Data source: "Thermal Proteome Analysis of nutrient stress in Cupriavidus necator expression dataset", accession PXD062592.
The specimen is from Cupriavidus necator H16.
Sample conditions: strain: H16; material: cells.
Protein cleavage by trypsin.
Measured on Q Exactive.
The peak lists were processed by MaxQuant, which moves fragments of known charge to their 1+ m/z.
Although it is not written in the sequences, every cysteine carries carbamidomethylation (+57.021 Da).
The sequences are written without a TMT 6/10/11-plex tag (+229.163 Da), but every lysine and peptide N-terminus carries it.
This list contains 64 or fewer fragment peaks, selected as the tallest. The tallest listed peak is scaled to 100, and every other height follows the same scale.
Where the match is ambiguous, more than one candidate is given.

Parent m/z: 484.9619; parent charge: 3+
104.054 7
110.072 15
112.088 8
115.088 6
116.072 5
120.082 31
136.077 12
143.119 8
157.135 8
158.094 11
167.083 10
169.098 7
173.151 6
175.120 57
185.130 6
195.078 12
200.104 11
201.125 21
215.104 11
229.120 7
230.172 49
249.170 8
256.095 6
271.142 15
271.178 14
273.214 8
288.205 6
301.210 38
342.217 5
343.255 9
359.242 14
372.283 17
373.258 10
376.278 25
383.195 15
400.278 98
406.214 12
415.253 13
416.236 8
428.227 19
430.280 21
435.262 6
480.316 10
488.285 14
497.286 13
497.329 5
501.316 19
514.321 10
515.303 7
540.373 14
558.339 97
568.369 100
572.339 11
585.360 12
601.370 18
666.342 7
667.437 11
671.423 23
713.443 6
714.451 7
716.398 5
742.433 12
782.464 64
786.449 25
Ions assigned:
112.088 → imm(R-NH3)
157.135 → AI-CO internal
158.094 → y1-NH3
169.098 → PA internal
175.120 → y1
185.130 → AI internal
200.104 → GAA internal
201.125 → DL-CO internal
215.104 → VD internal
229.120 → DL internal
230.172 → cleaved tag
271.142 → GAAA internal
271.178 → y2-NH3
273.214 → a1
288.205 → y2
301.210 → b1
342.217 → y3-NH3
359.242 → y3
372.283 → a2
383.195 → PAVD internal
400.278 → b2
430.280 → y4
497.329 → b3
501.316 → y5
540.373 → a4
558.339 → y6
568.369 → b4
667.437 → b5
671.423 → y7
782.464 → b6
786.449 → y8
Rank 1: AVPAVDLGAAAIR
Confidence: secure
Modifications: only the fixed ones | Elemental formula: C62[13C]4H114N17[15N]O18 | Mass error: -1.7 ppm | Bond coverage: 12 of 12 | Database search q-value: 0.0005 | Protein match: Acetyl-CoA acetyltransferase (H16_A1713, Q0K0C1) | Residues: 25-37 | Taxon: Cupriavidus necator | Observed mass: 1451.864 Da